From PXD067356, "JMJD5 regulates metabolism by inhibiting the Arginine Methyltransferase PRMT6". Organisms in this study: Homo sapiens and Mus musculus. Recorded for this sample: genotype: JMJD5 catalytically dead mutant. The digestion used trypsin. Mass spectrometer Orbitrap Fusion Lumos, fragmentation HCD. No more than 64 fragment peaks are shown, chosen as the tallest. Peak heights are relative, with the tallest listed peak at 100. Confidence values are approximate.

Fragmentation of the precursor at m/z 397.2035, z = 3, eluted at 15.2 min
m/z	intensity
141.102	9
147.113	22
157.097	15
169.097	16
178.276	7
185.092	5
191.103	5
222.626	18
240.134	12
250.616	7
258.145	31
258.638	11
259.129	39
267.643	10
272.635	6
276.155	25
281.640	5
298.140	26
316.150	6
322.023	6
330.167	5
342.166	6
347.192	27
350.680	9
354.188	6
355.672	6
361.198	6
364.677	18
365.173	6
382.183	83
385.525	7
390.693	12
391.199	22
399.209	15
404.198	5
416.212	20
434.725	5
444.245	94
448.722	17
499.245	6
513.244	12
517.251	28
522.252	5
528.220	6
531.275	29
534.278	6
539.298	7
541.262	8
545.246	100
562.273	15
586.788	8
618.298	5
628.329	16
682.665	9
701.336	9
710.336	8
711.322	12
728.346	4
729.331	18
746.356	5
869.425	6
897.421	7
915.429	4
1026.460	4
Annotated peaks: int(PA-CO) = 141.102, y1 = 147.113, int(PS-CO) = 157.097, int(PA) = 169.097, int(PS) = 185.092, b3-H2O++ = 191.103, y4++ = 222.626, y2-H2O = 258.145, y2-NH3 = 259.129, b4-H2O++ = 272.635, y2 = 276.155, b4++ = 281.640, int(PAE) = 298.140, b5++ = 330.167, y3 = 347.192, b6-H2O++ = 364.677, b6-NH3++ = 365.173, b3-NH3 = 382.183, parent-H2O+++ = 391.199, b3 = 399.209, y4 = 444.245, b8-H2O++ = 448.722, b9-H2O++ = 513.244, b9++ = 522.252, y5 = 531.275, a4 = 534.278, b4-NH3 = 545.246, b4 = 562.273, y6 = 628.329, b6-H2O = 728.346, b6-NH3 = 729.331, b6 = 746.356, b8-NH3 = 897.421, b9-NH3 = 1026.460
Shortlist:
1. QNRYPSPAEK (secure)
Mods: none
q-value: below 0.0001
Stretches of unproven order: Q1-R3